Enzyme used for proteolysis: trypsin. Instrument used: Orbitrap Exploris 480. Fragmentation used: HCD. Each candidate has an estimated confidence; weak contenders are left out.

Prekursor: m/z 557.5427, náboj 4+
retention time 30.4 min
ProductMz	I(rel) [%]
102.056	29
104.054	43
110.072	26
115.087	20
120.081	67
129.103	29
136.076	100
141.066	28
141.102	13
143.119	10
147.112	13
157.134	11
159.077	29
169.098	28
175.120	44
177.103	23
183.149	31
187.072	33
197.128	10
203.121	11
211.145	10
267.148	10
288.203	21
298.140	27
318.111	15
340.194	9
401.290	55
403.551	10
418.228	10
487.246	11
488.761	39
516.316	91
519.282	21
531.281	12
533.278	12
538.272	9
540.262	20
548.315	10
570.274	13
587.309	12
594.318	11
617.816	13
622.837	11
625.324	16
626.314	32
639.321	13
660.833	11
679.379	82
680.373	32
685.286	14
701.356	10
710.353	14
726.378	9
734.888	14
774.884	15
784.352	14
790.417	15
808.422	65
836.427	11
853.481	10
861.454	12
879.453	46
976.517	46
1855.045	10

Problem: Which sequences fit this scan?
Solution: ADMVMHVKEPLPAEYDLIR
Assignment confidence: 99%
Also possible: none in contention

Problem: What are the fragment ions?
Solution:
Imm-E	102.056
Imm-M	104.054
Imm-H	110.072
Imm-Y	136.076
int PA-CO	141.102
a2	159.077
int PA	169.098
y1	175.120
int PL-CO	183.149
b2	187.072
int PL	211.145
y2	288.203
int PAE	298.140
b3	318.111
y5++	340.194
y3	401.290
y8++	488.761
y4	516.316
b11++	626.314
y5	679.379
b6	685.286
b13-H2O++	701.356
b13++	710.353
b14++	774.884
b7	784.352
y6-H2O	790.417
y6	808.422
y7-H2O	861.454
y7	879.453
y8	976.517